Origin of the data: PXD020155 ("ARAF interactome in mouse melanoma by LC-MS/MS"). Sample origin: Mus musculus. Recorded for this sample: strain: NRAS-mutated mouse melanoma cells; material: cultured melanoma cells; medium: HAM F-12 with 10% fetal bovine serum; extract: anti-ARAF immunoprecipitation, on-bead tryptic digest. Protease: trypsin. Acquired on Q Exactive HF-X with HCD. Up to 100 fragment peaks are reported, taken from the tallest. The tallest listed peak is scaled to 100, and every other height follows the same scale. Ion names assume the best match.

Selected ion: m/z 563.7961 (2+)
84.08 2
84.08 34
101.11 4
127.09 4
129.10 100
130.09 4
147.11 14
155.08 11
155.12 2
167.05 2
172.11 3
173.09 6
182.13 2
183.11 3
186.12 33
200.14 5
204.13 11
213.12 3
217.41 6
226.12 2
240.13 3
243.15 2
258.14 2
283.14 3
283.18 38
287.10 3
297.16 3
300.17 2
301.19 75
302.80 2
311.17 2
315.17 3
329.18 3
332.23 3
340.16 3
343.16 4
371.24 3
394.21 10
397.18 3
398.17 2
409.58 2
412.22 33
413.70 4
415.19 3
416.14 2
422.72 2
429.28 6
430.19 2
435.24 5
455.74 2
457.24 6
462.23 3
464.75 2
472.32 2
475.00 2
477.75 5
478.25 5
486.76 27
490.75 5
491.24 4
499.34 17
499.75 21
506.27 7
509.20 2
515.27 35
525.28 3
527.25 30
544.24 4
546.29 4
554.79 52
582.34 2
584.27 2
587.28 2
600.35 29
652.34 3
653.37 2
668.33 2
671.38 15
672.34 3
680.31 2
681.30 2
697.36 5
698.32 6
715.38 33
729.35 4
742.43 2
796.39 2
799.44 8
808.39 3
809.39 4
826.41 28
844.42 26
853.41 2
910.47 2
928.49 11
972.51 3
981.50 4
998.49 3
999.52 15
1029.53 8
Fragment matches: 84.08 is imm. K-NH3 | 101.11 is imm. K | 127.09 is a(2) | 129.10 is y(1)-H2O | 130.09 is y(1)-NH3 | 147.11 is y(1) | 155.08 is b(2) | 186.12 is y(2)-H2O | 204.13 is y(2) | 240.13 is int KE-H2O | 243.15 is int NK | 258.14 is int KE | 283.18 is b(3) | 287.10 is int DGN | 297.16 is int GKE-H2O | 300.17 is int GNK | 301.19 is y(3) | 315.17 is int GKE | 394.21 is b(4)-H2O | 412.22 is b(4) | 413.70 is b(8)^2 | 415.19 is int DGNK | 416.14 is int EDGN | 422.72 is y(8)^2 | 429.28 is y(4) | 462.23 is b(9)^2 | 477.75 is y(9)-H2O^2 | 478.25 is y(9)-NH3^2 | 486.76 is y(9)^2 | 490.75 is b(10)^2 | 506.27 is y(10)-H2O^2 | 515.27 is y(10)^2 | 527.25 is b(5) | 554.79 is parent-H2O^2 | 584.27 is b(6) | 600.35 is y(6) | 680.31 is b(7)-H2O | 697.36 is y(7)-H2O | 715.38 is y(7) | 808.39 is b(8)-H2O | 826.41 is b(8) | 844.42 is y(8) | 972.51 is y(9) | 1029.53 is y(10)
Assignment: PGKEDGNKPGK [confident, 99%]
Intensity explained: 75%; Cleavages seen: 10 of 10; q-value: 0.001; Protein: Immunoglobulin G-binding protein A (spa, P38507); Taxon: Staphylococcus aureus; Measured neutral mass: 1125.578 Da; Residues whose order the peaks leave open: none